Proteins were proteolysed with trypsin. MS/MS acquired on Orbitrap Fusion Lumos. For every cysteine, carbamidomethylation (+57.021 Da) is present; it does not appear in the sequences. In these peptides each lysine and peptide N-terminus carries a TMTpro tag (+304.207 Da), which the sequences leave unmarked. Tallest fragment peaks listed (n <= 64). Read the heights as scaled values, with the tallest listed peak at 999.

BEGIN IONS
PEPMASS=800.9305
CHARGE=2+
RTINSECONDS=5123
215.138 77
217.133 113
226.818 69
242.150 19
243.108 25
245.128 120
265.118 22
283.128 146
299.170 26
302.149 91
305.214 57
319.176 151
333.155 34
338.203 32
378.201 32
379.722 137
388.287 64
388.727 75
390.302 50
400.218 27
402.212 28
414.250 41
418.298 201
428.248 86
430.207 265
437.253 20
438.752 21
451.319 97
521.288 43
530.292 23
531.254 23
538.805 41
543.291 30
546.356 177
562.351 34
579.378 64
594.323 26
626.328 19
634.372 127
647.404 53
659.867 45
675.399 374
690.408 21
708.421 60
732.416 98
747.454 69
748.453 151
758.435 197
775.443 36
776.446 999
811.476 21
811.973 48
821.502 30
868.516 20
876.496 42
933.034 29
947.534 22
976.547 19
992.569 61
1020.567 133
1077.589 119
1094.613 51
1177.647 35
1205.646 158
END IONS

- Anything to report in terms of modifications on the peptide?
  None to report.

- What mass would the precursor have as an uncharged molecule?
  With 1.00728 as the proton mass, (m/z − 1.00728) × 2 = 1599.846 Da.

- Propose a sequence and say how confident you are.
  LQETPFGQLTY, 99%

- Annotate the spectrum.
  283.13 = y2+; 418.30 = b1+; 546.36 = b2+; 675.40 = b3+; 776.45 = b4+; 1020.57 = b6+; 1077.59 = b7+; 1205.65 = b8+; 265.12 = y2-H2O+; 378.20 = y3-H2O+; 758.44 = b4-H2O+; 390.30 = a1+; 647.40 = a3+; 748.45 = a4+; 992.57 = a6+; 1177.65 = a8+; 215.14 = internal-LT; 217.13 = internal-PF-CO; 242.15 = internal-QL; 245.13 = internal-PF; 299.17 = internal-GQL; 302.15 = internal-PFG; 333.16 = internal-FGQ; 400.22 = internal-GQLT; 430.21 = internal-PFGQ; 543.29 = internal-PFGQL; 305.21 = intact tag

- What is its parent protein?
  Elongation factor G 2 (fusA2, Q6MP77), residues 318 to 328.

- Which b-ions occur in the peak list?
  b1, b2, b3, b4, b6, b7 and b8.

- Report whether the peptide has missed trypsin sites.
  The peptide contains none.